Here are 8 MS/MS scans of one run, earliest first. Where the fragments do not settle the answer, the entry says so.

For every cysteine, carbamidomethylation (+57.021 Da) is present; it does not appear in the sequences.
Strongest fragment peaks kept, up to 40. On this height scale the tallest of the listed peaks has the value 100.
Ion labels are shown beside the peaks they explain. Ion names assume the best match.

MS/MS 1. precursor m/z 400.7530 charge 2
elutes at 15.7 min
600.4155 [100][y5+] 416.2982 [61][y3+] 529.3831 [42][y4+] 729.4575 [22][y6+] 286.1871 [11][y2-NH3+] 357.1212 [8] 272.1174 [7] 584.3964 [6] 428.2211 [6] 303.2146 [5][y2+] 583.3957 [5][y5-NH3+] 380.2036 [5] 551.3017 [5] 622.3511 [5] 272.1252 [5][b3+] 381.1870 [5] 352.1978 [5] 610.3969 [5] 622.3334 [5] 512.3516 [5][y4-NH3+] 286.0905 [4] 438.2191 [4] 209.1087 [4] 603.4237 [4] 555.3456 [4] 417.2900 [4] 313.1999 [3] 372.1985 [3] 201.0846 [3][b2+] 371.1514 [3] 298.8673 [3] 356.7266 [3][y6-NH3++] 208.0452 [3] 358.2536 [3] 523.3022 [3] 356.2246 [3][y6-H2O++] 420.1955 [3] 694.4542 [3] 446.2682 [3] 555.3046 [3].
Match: AEAILKR, probability 99%

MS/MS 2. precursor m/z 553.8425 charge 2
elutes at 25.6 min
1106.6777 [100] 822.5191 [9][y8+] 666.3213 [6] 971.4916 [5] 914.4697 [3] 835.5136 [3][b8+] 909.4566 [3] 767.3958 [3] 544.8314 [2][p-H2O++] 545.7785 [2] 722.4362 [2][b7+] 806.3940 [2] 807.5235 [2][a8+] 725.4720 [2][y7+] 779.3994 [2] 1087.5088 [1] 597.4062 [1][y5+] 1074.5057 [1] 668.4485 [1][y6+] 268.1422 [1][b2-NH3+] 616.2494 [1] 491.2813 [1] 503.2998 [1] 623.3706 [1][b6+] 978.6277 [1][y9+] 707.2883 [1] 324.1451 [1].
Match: QRPGAIVIPR, probability 90%

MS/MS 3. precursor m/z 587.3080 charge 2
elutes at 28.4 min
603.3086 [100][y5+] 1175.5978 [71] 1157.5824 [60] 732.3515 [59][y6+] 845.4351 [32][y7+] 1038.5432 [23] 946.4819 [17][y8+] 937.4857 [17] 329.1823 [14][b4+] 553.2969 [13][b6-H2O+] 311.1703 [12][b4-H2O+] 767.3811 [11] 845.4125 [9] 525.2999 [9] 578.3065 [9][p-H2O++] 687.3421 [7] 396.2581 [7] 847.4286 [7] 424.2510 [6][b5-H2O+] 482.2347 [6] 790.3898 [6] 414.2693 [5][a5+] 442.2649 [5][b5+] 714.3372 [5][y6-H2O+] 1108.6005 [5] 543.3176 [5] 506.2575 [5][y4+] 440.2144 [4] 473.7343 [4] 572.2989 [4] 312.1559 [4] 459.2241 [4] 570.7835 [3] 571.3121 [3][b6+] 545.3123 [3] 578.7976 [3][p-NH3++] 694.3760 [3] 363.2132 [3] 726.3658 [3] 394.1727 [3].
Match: GGLTLEPTETR, probability 99%

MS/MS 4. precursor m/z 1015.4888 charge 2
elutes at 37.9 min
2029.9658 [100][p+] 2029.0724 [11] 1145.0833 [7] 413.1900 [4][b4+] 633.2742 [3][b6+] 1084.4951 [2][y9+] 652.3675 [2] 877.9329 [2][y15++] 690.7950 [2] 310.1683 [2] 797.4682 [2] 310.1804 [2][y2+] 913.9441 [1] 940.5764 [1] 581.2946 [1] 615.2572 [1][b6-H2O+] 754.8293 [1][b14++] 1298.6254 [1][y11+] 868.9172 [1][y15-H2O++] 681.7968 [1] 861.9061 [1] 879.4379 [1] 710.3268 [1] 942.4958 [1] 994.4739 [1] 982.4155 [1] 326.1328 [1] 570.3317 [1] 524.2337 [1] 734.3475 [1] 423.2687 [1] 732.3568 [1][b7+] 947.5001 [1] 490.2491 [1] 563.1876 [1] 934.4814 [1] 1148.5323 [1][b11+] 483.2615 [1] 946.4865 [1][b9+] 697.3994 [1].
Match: GFAHGYVTLSDACEVLYK, probability 90%

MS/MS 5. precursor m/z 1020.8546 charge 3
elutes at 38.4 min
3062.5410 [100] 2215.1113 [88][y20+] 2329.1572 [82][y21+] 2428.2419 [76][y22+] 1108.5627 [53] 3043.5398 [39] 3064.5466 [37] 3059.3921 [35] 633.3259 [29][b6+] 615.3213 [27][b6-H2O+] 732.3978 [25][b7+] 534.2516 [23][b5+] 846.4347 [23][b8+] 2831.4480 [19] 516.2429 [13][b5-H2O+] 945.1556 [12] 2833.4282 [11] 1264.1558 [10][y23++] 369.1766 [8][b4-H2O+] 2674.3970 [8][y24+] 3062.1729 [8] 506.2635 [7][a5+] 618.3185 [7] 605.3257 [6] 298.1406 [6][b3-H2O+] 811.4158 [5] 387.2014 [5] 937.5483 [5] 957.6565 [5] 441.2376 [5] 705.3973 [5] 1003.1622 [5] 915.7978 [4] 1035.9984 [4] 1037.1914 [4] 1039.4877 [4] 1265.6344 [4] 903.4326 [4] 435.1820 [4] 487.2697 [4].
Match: EVSAFVVNPSTVQRPNPPTDAQLTAFM[+15.9949]K, probability 60%

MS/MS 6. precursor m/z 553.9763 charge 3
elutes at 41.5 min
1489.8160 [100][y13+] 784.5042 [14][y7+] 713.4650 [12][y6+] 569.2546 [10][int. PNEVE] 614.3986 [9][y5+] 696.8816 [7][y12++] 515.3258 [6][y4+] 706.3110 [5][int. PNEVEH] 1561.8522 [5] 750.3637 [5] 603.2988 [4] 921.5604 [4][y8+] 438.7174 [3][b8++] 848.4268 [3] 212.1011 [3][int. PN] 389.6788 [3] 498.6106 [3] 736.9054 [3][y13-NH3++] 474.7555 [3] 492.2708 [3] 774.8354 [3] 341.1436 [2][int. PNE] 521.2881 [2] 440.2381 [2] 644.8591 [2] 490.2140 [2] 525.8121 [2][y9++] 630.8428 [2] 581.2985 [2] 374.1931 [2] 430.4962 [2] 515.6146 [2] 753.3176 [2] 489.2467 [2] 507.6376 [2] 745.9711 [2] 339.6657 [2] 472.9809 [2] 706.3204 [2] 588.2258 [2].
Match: VAPNEVEHAVVNLLR, probability 99%

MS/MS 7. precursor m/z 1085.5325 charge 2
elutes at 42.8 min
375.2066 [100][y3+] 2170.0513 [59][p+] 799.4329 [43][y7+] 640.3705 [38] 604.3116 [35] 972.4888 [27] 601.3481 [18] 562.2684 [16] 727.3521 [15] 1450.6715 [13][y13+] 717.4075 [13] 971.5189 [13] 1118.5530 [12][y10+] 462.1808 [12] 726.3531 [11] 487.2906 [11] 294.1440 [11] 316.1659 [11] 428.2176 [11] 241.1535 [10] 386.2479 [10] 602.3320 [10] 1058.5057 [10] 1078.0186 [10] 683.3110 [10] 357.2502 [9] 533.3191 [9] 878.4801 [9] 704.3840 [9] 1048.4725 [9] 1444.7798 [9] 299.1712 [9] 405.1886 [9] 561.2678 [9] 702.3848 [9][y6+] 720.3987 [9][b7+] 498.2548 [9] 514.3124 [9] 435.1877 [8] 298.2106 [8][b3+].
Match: VVVFSSTCATFGDPVDLPMK, probability 90%

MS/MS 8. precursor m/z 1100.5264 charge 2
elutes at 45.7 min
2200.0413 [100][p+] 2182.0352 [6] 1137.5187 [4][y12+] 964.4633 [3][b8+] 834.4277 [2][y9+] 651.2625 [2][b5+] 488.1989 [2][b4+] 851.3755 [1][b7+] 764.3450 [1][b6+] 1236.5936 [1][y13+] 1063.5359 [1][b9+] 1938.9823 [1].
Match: MPMQYLSLVGDMGSTLSGGQK, probability 90%

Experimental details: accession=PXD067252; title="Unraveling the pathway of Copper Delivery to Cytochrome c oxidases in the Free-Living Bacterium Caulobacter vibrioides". Sample from Caulobacter vibrioides NA1000. The digesting enzyme was trypsin. Spectrometer: timsTOF Pro.